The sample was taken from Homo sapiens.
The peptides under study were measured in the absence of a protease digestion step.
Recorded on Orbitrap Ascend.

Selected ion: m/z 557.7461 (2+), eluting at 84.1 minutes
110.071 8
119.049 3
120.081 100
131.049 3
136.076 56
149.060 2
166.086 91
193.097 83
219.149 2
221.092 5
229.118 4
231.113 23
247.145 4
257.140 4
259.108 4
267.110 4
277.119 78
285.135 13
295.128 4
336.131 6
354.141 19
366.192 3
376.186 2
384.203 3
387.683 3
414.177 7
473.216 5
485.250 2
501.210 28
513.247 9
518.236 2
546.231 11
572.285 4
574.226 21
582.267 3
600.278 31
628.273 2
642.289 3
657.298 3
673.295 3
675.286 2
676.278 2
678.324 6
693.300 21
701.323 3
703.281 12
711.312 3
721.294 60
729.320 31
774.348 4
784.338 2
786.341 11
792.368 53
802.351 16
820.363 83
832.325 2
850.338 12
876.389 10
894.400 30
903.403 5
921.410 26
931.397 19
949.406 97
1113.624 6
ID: GYSEHFVEF
Confidence in the match: 99%
Close rivals: none
Calculated mass: 1113.4767 Da
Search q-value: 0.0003
Precursor neutral mass: 1113.478 Da
Assignments: 166.09 = y1 | 295.13 = y2 | 678.32 = y5 | 894.40 = y7 | 221.09 = b2 | 574.23 = b5 | 721.29 = b6 | 820.36 = b7 | 949.41 = b8 | 277.12 = y2-H2O | 376.19 = y3-H2O | 876.39 = y7-H2O | 703.28 = b6-H2O | 802.35 = b7-H2O | 931.40 = b8-H2O | 193.10 = a2 | 546.23 = a5 | 693.30 = a6 | 792.37 = a7 | 921.41 = a8 | 219.15 = FV-CO internal | 229.12 = VE internal | 247.15 = FV internal | 257.14 = HF-CO internal | 267.11 = EH internal | 285.14 = HF internal | 336.13 = SEH-H2O internal | 354.14 = SEH internal | 384.20 = HFV internal | 414.18 = EHF internal | 501.21 = SEHF internal | 513.25 = EHFV internal | 110.07 = Imm-H | 120.08 = Imm-F | 136.08 = Imm-Y